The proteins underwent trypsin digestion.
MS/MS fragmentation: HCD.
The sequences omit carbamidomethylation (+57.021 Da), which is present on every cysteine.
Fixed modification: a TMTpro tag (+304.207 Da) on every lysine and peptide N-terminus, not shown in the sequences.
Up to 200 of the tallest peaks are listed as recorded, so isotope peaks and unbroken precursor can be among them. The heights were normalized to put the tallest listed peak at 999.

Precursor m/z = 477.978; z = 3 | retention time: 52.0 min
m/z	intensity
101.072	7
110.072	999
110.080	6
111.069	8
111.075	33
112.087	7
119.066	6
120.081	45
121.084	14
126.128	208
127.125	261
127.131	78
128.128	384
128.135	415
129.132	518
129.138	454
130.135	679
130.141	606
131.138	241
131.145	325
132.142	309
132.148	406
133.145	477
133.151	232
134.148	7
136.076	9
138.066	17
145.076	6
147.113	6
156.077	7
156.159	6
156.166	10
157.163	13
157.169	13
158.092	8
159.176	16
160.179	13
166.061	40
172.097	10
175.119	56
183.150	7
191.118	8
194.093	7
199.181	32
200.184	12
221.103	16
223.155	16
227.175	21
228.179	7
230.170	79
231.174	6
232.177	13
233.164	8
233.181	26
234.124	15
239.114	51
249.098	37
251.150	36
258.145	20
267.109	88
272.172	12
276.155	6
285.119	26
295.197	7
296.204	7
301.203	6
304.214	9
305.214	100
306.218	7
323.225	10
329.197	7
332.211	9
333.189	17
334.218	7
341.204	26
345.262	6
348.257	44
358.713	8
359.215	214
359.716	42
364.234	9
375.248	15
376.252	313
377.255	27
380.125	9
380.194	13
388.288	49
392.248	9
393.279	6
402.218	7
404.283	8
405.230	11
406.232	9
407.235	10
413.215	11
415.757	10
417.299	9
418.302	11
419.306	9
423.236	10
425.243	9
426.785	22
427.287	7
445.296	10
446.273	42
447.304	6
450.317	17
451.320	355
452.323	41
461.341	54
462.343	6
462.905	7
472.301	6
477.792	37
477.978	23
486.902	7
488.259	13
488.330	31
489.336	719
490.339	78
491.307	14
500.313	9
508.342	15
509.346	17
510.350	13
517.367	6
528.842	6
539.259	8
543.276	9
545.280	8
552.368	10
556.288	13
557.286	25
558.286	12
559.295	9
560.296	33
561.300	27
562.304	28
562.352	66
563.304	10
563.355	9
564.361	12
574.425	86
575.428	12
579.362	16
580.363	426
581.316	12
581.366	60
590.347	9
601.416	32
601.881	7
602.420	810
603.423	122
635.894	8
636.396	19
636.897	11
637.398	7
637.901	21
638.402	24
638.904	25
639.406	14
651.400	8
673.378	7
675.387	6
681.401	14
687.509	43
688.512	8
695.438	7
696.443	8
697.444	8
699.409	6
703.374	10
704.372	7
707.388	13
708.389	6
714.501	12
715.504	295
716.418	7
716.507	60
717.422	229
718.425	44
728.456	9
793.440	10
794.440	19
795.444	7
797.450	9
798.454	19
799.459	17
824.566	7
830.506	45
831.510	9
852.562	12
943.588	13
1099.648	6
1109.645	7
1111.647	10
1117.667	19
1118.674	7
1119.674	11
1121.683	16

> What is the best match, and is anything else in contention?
{"ALLIHEK": "almost certain"}

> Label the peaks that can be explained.
110.072 [immonium H]; 111.075 [immonium H isotope]; 126.128 [tag reporter]; 127.125 [tag reporter]; 127.131 [tag reporter]; 128.128 [tag reporter]; 128.135 [tag reporter]; 129.132 [tag reporter]; 129.138 [tag reporter]; 130.135 [tag reporter]; 130.141 [tag reporter]; 131.138 [tag reporter]; 131.145 [tag reporter]; 132.142 [tag reporter]; 132.148 [tag reporter]; 133.145 [tag reporter]; 133.151 [tag reporter]; 134.148 [tag reporter]; 199.181 [LL-28 internal]; 200.184 [LL-28 internal isotope]; 223.155 [IH-28 internal]; 227.175 [LL internal]; 228.179 [LL internal isotope]; 239.114 [HE-28 internal]; 249.098 [HE-18 internal]; 251.150 [IH internal]; 267.109 [HE internal]; 305.214 [cleaved tag]; 306.218 [cleaved tag isotope]; 348.257 [a1]; 359.215 [y3^2+]; 359.716 [y3^2+ isotope]; 364.234 [LIH internal]; 376.252 [b1]; 377.255 [b1 isotope]; 380.194 [IHE internal]; 415.757 [y4^2+]; 426.785 [b5^2+]; 427.287 [b5^2+ isotope]; 451.320 [y1]; 452.323 [y1 isotope]; 461.341 [a2]; 462.343 [a2 isotope]; 472.301 [y5^2+]; 477.978 [precursor^3+]; 489.336 [b2]; 490.339 [b2 isotope]; 491.307 [b6^2+]; 528.842 [y6^2+]; 562.352 [y2-18]; 563.355 [y2-18 isotope]; 574.425 [a3]; 575.428 [a3 isotope]; 580.363 [y2]; 581.366 [y2 isotope]; 602.420 [b3]; 603.423 [b3 isotope]; 687.509 [a4]; 688.512 [a4 isotope]; 699.409 [y3-18]; 715.504 [b4]; 716.507 [b4 isotope]; 717.422 [y3]; 718.425 [y3 isotope]; 824.566 [a5]; 830.506 [y4]; 831.510 [y4 isotope]; 852.562 [b5]; 943.588 [y5]

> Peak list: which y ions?
y1, y2, y3, y4, y5 and y6.

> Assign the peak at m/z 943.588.
m/z 943.588 is identified as y5, representing the last 5 residues (LIHEK), charge 1+.

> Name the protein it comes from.
General transcription factor IIE subunit 1 (GTF2E1, P29083, Homo sapiens), residues 324 to 330.

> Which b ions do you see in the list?
b1, b2, b3, b4, b5 and b6.